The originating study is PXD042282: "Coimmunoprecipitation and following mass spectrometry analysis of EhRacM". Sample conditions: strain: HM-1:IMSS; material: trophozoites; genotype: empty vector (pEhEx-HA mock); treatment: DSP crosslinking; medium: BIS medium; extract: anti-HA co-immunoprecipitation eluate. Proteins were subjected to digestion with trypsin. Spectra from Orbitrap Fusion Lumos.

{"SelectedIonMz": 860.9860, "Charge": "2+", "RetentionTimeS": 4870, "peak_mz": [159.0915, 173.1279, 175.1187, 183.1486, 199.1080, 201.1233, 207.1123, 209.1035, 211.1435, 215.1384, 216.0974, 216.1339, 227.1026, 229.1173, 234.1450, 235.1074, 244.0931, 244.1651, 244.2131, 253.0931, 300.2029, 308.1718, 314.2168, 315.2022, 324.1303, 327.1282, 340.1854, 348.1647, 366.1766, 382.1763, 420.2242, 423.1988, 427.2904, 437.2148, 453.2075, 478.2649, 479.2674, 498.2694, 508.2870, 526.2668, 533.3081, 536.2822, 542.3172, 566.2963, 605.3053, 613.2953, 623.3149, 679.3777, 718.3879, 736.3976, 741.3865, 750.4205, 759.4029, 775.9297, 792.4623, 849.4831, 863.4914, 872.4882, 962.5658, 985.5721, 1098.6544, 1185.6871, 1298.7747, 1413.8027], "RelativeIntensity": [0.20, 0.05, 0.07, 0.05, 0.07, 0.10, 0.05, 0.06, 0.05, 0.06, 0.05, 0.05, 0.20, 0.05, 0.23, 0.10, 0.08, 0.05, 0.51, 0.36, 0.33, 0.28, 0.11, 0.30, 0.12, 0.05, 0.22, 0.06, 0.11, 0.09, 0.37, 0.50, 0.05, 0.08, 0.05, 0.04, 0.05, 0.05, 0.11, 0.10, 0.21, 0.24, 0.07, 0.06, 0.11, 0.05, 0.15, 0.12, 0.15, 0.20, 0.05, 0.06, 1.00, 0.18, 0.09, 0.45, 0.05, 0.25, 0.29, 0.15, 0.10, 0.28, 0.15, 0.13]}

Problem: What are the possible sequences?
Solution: VAHDISLLIPEIWSK - 0.99

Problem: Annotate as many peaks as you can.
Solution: {"y2": 234.1450, "y3": 420.2242, "y4": 533.3081, "y6": 759.4029, "y7": 872.4882, "y8": 985.5721, "y9": 1098.6544, "y10": 1185.6871, "y11": 1298.7747, "y12": 1413.8027, "y13^2+": 775.9297, "b3": 308.1718, "b4": 423.1988, "b5": 536.2822, "b6": 623.3149, "b7": 736.3976, "b8": 849.4831, "b9": 962.5658, "y2-H2O": 216.1339, "y6-H2O": 741.3865, "b6-H2O": 605.3053, "b7-H2O": 718.3879, "a5": 508.2870, "internal IS-CO": 173.1279, "internal IP-CO": 183.1486, "internal PE-CO": 199.1080, "internal IS": 201.1233, "internal AH": 209.1035, "internal IP": 211.1435, "internal PE": 227.1026, "internal DI": 229.1173, "internal HD": 253.0931, "internal AHD": 324.1303, "internal IPE": 340.1854, "internal HDI": 366.1766, "internal ISLL": 427.2904, "internal AHDI": 437.2148, "internal HDIS": 453.2075, "internal PEIW": 526.2668, "internal PEIWS": 613.2953, "immonium W": 159.0915}

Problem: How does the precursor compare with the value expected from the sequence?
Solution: Calculated m/z: 860.9853; error: +0.9 ppm.

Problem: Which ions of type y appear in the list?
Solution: y2, y3, y4, y6, y7, y8, y9, y10, y11, y12 and y13.

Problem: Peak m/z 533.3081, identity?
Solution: m/z 533.3081 is identified as y4, representing the last 4 residues (IWSK), charge 1+.